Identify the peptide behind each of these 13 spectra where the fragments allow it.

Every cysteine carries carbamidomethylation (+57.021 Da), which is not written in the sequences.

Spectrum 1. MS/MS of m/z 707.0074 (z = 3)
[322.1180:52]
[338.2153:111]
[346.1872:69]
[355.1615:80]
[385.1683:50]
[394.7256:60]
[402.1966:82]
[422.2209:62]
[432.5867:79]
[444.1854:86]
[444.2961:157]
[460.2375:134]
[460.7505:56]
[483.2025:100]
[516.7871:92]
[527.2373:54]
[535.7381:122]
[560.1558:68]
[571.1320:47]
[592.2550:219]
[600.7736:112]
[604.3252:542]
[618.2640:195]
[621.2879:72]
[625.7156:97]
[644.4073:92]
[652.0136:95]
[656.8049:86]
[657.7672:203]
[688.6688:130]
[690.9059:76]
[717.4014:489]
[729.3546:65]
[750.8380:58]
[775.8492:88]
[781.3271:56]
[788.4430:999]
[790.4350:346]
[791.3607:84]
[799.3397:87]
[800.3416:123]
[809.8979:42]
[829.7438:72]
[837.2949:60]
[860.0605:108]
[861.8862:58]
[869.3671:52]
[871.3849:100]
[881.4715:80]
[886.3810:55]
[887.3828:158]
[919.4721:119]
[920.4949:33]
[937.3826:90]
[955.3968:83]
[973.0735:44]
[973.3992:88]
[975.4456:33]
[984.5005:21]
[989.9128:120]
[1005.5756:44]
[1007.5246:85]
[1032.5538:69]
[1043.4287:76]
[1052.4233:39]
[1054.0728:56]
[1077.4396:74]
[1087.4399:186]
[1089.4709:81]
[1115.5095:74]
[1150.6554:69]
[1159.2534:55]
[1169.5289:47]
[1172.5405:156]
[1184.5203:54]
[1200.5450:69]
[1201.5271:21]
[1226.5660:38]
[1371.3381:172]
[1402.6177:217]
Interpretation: FHSTYYSSNLMAICVLGR [high]
Peak assignments: 394.7256 (y7(2+)), 402.1966 (int SSNL), 444.2961 (y4), 460.2375 (y8(2+)), 516.7871 (y9(2+)), 592.2550 (b10-NH3(2+)), 600.7736 (b10(2+)), 604.3252 (y5), 618.2640 (b5-H2O), 657.7672 (b11-NH3(2+)), 717.4014 (y6), 781.3271 (b6-H2O), 788.4430 (y7), 799.3397 (b6), 886.3810 (b7), 919.4721 (y8), 955.3968 (b8-H2O), 973.3992 (b8), 1032.5538 (y9), 1087.4399 (b9), 1172.5405 (a10), 1200.5450 (b10), 1402.6177 (b12)

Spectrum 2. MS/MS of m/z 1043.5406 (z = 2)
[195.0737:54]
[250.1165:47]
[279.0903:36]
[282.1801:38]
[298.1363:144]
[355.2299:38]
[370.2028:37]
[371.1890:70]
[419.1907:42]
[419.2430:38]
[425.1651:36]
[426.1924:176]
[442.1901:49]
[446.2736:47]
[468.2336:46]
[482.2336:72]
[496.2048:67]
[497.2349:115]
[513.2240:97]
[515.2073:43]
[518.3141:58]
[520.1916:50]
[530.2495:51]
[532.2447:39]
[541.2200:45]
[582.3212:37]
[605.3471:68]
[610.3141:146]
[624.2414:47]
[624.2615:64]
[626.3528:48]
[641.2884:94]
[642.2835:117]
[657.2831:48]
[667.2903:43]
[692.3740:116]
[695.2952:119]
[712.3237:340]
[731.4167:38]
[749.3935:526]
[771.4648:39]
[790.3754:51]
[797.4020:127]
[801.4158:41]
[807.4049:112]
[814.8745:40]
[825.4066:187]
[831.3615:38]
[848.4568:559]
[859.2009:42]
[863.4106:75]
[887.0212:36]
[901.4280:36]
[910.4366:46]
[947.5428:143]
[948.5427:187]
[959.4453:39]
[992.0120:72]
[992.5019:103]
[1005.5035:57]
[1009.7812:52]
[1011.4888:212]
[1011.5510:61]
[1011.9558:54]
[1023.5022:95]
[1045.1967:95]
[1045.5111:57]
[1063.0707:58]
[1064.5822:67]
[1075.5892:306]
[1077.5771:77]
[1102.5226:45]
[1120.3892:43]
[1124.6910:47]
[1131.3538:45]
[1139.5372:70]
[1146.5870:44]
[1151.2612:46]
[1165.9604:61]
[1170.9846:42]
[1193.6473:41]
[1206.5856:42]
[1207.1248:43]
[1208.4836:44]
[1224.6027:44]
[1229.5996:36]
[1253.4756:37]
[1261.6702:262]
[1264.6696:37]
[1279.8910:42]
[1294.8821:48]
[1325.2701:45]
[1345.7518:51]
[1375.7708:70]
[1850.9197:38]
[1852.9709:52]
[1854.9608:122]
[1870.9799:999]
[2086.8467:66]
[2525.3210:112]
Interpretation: TNPEAQALWQVVGSSVIMR [high]
Peak assignments: 298.1363 (int PEA), 419.2430 (y3), 425.1651 (b4-NH3), 442.1901 (b4), 496.2048 (b5-NH3), 497.2349 (int PEAQA), 513.2240 (b5), 518.3141 (y4), 605.3471 (y5), 610.3141 (int PEAQAL), 624.2615 (b6-NH3), 641.2884 (b6), 692.3740 (y6), 695.2952 (b7-NH3), 712.3237 (b7), 749.3935 (y7), 807.4049 (b8-H2O), 825.4066 (b8), 848.4568 (y8), 947.5428 (y9), 1011.4888 (b9), 1075.5892 (y10), 1139.5372 (b10), 1261.6702 (y11), 1852.9709 (y17-H2O), 1870.9799 (y17)

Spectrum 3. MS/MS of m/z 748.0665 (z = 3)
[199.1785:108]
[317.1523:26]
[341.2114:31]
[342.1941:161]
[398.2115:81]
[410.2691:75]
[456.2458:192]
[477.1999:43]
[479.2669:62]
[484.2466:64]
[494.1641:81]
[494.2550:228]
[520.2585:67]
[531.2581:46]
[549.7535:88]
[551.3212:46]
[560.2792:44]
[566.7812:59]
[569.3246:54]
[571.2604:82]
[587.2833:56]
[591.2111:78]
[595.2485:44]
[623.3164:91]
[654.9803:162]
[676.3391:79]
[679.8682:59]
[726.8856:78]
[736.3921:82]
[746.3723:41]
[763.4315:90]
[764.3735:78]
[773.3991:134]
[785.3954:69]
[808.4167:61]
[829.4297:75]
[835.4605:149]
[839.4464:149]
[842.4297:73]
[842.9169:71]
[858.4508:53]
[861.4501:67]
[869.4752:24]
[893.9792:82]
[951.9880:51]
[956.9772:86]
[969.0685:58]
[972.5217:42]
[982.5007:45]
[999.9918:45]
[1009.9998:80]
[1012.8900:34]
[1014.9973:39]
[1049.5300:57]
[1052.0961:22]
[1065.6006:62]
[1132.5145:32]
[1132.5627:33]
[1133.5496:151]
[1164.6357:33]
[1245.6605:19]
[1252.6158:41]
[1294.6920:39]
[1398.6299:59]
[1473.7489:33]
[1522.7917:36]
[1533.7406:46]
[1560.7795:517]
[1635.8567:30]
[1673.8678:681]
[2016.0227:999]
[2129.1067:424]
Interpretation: ILDNLISDLLCHVIEPSYK [high]
Peak assignments: 456.2458 (b4), 477.1999 (int EPSY), 479.2669 (int HVIE), 551.3212 (b5-H2O), 566.7812 (y9(2+)), 623.3164 (y10(2+)), 679.8682 (y11(2+)), 736.3921 (y6), 835.4605 (y7), 893.9792 (y15(2+)), 972.5217 (y8), 1473.7489 (y12), 1560.7795 (y13), 1673.8678 (y14), 2016.0227 (y17), 2129.1067 (y18)

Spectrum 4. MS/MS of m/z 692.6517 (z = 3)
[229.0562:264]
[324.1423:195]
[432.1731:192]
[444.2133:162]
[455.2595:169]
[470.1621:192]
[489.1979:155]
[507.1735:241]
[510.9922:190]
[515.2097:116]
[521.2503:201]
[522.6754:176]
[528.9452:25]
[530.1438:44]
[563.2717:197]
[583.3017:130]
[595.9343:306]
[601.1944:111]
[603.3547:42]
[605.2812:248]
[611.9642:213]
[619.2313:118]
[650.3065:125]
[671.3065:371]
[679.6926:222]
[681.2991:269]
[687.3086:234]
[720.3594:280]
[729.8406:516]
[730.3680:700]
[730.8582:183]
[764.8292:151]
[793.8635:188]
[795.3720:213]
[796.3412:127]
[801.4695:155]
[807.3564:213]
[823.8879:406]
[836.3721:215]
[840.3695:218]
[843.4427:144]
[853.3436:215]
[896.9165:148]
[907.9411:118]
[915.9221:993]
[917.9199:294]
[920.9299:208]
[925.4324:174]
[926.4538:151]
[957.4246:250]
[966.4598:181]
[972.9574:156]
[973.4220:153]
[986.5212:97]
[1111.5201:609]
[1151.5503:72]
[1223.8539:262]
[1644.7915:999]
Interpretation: MNWGEPIHWDLDMYIR [fairly high]
Peak assignments: 432.1731 (b3), 489.1979 (b4), 681.2991 (b11-H2O(2+)), 915.9221 (y14(2+)), 925.4324 (y7), 972.9574 (y15(2+)), 1111.5201 (y8), 1644.7915 (y13)

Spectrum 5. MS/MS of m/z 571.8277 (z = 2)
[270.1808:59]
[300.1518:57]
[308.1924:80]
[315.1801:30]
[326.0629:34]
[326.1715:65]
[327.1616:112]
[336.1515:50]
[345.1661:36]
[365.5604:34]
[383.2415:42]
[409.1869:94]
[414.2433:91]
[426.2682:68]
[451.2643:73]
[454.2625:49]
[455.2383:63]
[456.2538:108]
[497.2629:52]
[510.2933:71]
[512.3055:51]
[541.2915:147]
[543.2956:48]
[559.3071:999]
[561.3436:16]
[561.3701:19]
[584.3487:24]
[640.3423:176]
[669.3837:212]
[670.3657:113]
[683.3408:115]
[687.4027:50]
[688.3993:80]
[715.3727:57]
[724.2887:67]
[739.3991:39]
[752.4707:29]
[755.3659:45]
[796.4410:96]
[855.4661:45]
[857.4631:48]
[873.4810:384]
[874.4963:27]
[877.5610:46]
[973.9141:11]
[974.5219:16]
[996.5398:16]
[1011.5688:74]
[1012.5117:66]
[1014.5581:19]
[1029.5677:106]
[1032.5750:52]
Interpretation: IGVWKPVESK [high]
Peak assignments: 270.1808 (b3), 315.1801 (int WK), 326.1715 (int PVE), 454.2625 (int KPVE), 456.2538 (b4), 541.2915 (y5-H2O), 559.3071 (y5), 584.3487 (b5), 669.3837 (y6-H2O), 670.3657 (y6-NH3), 687.4027 (y6), 855.4661 (y7-H2O), 873.4810 (y7), 996.5398 (b9), 1011.5688 (y9-H2O), 1029.5677 (y9)

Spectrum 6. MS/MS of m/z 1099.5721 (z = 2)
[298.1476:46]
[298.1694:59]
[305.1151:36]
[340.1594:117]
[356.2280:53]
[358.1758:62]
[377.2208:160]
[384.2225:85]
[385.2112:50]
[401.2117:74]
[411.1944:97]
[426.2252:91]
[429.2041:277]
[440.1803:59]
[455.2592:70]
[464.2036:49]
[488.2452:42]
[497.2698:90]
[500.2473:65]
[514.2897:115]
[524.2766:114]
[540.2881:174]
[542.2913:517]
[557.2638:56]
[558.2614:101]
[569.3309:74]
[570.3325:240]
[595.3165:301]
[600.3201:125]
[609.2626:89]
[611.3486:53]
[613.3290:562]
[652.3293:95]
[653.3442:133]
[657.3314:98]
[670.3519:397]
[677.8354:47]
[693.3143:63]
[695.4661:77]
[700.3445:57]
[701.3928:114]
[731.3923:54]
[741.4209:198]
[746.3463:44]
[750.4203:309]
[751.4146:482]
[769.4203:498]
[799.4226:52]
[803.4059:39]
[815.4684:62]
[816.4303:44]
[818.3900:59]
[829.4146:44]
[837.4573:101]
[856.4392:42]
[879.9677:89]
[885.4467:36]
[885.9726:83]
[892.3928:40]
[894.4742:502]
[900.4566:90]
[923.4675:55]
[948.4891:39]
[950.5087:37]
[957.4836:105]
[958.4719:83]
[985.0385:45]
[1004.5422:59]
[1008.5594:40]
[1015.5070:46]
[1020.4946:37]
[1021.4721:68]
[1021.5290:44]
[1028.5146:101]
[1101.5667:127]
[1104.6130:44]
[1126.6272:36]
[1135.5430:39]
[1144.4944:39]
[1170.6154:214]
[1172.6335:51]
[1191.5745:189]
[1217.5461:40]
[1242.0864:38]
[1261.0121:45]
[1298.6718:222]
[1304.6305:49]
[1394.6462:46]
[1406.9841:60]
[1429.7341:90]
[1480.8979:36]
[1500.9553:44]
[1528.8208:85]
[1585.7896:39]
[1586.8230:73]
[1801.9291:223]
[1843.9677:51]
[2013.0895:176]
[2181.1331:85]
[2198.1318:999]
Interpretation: SAAAGALAGVMGAYLGSPIYMVK [high]
Peak assignments: 340.1594 (b5-H2O), 358.1758 (b5), 377.2208 (y3), 401.2117 (a6), 411.1944 (b6-H2O), 429.2041 (b6), 524.2766 (b7-H2O), 540.2881 (y4), 542.2913 (b7), 595.3165 (b8-H2O), 613.3290 (b8), 652.3293 (b9-H2O), 670.3519 (b9), 741.4209 (a10), 750.4203 (y6), 751.4146 (b10-H2O), 769.4203 (b10), 837.4573 (y7), 894.4742 (y8), 900.4566 (b11), 957.4836 (b12), 1028.5146 (b13), 1170.6154 (y10), 1191.5745 (b14), 1298.6718 (y12), 1429.7341 (y13), 1585.7896 (y15), 2198.1318 (prec)

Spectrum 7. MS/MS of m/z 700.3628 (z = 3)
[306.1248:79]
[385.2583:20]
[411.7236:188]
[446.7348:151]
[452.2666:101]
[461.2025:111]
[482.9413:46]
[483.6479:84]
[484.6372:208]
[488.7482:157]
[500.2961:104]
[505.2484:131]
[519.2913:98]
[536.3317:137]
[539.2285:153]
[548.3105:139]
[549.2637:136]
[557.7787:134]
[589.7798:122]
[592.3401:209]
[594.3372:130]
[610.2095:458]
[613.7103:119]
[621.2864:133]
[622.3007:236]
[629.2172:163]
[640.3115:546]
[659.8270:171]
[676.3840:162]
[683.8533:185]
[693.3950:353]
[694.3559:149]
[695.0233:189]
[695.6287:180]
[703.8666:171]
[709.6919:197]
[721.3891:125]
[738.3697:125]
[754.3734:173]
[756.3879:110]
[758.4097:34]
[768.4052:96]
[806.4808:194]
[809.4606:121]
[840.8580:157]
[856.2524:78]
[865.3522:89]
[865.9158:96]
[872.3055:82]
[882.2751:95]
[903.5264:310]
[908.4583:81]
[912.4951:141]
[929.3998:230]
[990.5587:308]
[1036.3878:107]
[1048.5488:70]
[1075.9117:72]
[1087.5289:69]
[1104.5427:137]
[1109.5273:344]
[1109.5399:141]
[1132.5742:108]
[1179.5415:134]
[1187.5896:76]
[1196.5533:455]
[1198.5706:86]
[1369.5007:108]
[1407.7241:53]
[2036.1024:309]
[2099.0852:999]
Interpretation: M(ox)ELLHPLGSDSPITGFLQK [fairly high]
Peak assignments: 452.2666 (y8(2+)), 488.7482 (b9-H2O(2+)), 589.7798 (b11-H2O(2+)), 592.3401 (y5), 622.3007 (b5-H2O), 640.3115 (b5), 693.3950 (y6), 694.3559 (prec-H2O(3+)), 721.3891 (y14-H2O(2+)), 754.3734 (b14(2+)), 806.4808 (y7), 903.5264 (y8), 990.5587 (y9), 1109.5273 (b10), 1196.5533 (b11), 2099.0852 (prec)

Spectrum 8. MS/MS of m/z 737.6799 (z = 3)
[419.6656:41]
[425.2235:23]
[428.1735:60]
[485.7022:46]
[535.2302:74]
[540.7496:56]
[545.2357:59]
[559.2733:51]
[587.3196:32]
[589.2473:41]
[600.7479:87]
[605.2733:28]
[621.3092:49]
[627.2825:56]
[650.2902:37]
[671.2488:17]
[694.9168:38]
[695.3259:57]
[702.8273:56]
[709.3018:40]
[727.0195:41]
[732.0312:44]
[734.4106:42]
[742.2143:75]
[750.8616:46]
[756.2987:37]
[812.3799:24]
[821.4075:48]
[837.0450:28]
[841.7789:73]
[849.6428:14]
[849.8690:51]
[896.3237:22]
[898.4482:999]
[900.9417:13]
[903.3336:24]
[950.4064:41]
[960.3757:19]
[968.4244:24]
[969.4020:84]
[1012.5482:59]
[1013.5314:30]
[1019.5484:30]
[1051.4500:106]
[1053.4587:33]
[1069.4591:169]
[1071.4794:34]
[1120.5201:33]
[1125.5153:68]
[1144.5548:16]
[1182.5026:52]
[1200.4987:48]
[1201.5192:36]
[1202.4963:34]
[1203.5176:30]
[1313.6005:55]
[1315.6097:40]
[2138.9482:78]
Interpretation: ELAEHCDITMLPTFQMFK [fairly high]
Peak assignments: 425.2235 (y3), 428.1735 (b7(2+)), 535.2302 (b9(2+)), 600.7479 (b10(2+)), 605.2733 (int PTFQM), 898.4482 (y7), 950.4064 (b8-H2O), 968.4244 (b8), 1051.4500 (b9-H2O), 1069.4591 (b9), 1182.5026 (b10-H2O), 1200.4987 (b10), 1313.6005 (b11)

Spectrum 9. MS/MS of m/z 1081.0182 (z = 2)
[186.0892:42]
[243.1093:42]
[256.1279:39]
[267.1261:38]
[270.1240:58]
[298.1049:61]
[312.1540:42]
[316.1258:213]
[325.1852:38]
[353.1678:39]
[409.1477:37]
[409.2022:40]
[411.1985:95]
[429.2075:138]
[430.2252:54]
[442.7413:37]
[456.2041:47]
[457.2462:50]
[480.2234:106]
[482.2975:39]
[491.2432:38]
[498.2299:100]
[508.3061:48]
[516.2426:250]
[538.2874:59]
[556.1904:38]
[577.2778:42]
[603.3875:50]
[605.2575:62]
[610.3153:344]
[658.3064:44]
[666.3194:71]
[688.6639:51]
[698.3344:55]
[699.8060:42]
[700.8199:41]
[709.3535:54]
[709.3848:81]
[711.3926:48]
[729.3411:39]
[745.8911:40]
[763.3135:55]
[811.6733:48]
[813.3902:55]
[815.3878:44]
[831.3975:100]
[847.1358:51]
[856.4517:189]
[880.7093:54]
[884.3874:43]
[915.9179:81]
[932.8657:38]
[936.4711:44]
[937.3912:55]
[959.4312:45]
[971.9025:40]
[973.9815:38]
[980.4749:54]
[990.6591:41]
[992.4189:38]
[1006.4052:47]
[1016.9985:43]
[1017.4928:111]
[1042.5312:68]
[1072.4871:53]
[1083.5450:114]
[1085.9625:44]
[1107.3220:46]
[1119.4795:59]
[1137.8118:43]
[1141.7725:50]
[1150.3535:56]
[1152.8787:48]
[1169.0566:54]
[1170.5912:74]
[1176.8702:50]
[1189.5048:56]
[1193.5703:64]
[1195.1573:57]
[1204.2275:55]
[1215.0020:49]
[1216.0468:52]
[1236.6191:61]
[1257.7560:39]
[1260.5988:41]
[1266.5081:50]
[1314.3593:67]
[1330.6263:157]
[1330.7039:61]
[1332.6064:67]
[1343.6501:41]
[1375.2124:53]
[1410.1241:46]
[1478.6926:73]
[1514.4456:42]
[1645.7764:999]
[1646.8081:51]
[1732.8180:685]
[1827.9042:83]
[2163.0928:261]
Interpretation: EWISPAFCQWFVYQATK [high]
Peak assignments: 256.1279 (int SPA), 316.1258 (b2), 411.1985 (b3-H2O), 429.2075 (b3), 430.2252 (y4-NH3), 498.2299 (b4-H2O), 516.2426 (b4), 577.2778 (y9-NH3(2+)), 610.3153 (y5), 666.3194 (b6-H2O), 709.3848 (y6), 813.3902 (b7-H2O), 831.3975 (b7), 856.4517 (y7), 1042.5312 (y8), 1072.4871 (prec-NH3(2+)), 1119.4795 (b9), 1170.5912 (y9), 1330.6263 (y10), 1645.7764 (y13), 1732.8180 (y14)

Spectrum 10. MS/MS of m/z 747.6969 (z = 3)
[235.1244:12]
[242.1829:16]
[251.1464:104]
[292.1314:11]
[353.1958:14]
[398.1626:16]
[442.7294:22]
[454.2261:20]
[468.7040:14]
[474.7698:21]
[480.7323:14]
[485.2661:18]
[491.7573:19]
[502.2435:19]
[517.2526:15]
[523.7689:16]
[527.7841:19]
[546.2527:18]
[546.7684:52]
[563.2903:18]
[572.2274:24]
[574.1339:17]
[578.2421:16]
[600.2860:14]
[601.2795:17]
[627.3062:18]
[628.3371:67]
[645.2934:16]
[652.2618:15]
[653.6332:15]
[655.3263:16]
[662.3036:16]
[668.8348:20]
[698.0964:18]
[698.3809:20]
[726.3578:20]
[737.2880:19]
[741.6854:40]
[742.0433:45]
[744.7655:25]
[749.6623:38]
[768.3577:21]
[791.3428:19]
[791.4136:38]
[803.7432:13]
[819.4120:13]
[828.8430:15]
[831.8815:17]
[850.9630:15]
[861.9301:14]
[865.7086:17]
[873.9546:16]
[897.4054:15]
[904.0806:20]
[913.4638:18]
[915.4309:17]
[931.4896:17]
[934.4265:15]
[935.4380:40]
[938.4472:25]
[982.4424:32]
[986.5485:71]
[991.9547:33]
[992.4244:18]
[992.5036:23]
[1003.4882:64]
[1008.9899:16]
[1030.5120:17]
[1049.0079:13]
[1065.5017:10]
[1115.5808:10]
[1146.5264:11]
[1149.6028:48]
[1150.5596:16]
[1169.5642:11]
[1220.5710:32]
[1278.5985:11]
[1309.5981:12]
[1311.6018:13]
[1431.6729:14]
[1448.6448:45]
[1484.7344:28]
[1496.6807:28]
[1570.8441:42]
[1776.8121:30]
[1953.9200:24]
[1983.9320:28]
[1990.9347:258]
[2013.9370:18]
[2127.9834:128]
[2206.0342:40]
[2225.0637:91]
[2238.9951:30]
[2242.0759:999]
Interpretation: LHTLVTEHCFPDMVWDLK [fairly high]
Peak assignments: 251.1464 (b2), 502.2435 (y8(2+)), 741.6854 (prec-H2O(3+)), 791.4136 (y6), 831.8815 (b14-H2O(2+)), 931.4896 (b8), 982.4424 (b16-H2O(2+)), 1003.4882 (y8), 1150.5596 (y9), 1220.5710 (b10-H2O), 1776.8121 (y14), 1990.9347 (y16), 2127.9834 (y17)

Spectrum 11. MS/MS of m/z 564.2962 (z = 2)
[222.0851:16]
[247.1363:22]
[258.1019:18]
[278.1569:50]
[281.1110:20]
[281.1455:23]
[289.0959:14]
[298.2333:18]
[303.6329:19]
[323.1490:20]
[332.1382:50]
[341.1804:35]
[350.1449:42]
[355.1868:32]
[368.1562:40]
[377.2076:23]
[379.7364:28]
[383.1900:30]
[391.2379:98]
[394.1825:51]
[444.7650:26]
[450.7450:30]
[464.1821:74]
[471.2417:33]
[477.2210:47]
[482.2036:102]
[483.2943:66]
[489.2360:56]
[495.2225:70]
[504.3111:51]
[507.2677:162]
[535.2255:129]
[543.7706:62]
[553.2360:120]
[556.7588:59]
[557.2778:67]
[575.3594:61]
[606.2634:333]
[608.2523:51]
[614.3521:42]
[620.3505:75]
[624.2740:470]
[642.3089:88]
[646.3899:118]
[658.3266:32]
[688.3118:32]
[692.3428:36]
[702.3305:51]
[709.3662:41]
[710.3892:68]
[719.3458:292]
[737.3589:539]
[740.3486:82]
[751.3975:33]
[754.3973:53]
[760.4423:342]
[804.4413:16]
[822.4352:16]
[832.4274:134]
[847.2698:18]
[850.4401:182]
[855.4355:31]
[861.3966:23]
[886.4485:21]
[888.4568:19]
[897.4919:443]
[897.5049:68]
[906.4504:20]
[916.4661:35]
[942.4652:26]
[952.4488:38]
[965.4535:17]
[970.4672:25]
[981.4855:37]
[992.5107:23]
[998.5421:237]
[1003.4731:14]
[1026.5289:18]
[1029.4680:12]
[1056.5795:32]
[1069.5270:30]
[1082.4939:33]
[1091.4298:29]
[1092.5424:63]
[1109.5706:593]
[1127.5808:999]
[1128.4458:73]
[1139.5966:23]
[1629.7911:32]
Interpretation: ETHNAAIIMK [high]
Peak assignments: 278.1569 (y2), 303.6329 (b6-H2O(2+)), 323.1490 (int HNA), 350.1449 (b3-H2O), 368.1562 (b3), 391.2379 (y3), 394.1825 (int HNAA), 464.1821 (b4-H2O), 482.2036 (b4), 535.2255 (b5-H2O), 553.2360 (b5), 575.3594 (y5), 606.2634 (b6-H2O), 624.2740 (b6), 646.3899 (y6), 709.3662 (a7), 719.3458 (b7-H2O), 737.3589 (b7), 760.4423 (y7), 832.4274 (b8-H2O), 850.4401 (b8), 897.4919 (y8), 981.4855 (b9), 998.5421 (y9)

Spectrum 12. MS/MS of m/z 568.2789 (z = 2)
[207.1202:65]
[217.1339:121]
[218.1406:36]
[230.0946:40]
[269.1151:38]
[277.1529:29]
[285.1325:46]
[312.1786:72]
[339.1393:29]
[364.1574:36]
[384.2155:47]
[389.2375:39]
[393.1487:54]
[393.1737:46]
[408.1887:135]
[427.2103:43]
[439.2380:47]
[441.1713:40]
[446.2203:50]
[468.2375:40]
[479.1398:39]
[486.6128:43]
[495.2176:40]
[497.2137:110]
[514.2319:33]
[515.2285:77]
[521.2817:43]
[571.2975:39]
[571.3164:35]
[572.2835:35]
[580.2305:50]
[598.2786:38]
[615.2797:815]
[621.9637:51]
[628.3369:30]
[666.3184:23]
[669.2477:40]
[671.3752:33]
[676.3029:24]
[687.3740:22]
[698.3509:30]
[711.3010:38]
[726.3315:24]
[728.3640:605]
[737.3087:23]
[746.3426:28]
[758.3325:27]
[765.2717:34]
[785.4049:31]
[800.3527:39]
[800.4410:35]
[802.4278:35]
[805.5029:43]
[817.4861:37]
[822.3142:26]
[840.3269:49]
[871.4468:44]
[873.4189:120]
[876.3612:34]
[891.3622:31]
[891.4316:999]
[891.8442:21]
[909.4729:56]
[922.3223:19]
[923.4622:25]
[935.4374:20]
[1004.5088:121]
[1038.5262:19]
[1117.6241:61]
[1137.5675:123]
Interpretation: MLYLTSDHR [high]
Peak assignments: 217.1339 (a2), 277.1529 (int LY), 312.1786 (y2), 408.1887 (b3), 427.2103 (y3), 441.1713 (int TSDH), 446.2203 (y7(2+)), 497.2137 (y4-NH3), 514.2319 (y4), 521.2817 (b4), 615.2797 (y5), 728.3640 (y6), 873.4189 (y7-H2O), 891.4316 (y7), 1004.5088 (y8)

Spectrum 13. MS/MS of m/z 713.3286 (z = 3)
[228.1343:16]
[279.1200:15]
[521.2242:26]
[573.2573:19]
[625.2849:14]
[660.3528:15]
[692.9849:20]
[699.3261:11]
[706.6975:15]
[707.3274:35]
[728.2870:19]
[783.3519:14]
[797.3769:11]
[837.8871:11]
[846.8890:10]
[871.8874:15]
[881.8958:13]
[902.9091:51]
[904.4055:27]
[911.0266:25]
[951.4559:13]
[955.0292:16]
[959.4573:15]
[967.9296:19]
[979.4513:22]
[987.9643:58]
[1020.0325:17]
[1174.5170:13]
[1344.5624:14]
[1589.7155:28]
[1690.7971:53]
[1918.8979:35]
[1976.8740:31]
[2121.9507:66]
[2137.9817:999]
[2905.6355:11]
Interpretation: unassigned

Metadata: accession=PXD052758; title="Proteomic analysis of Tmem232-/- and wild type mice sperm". In terms of species, the sample is from Mus musculus. The proteins had been digested by trypsin. Spectra were acquired on timsTOF Pro. Processing: isotope clusters collapsed and converted to charge 1; other peaks left as measured.